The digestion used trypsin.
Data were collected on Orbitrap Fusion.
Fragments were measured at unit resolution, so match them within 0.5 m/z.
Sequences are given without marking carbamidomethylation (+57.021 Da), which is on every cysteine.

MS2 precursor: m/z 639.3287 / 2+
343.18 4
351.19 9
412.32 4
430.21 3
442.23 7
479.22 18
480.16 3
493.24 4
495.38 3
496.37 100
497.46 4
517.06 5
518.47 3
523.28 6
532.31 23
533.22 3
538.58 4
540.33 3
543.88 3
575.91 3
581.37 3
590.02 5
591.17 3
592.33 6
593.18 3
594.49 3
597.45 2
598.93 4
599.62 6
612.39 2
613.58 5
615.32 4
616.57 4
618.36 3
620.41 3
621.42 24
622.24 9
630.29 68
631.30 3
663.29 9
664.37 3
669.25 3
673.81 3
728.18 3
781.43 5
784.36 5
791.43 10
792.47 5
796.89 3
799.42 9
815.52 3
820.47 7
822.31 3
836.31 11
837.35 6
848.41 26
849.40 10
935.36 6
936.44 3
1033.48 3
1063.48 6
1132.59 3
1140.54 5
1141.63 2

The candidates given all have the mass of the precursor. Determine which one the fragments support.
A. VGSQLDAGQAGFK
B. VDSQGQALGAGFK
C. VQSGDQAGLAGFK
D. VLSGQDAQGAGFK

Option B. How many b and y ions match? 3 for A, 12 for B, 6 for C and 5 for D.

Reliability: very high, 98%
Peak assignments:
y3 351.19
b4 430.21
y5 479.22
y5 isotope 480.16
y11(2+) 532.31
y6 592.33
y6 isotope 593.18
b6 615.32
precursor-18(2+) 630.29
y7 663.29
y7 isotope 664.37
b7-17 669.25
b8-18 781.43
y8 791.43
y8 isotope 792.47
b8 799.42
y9 848.41
y9 isotope 849.40
y11 1063.48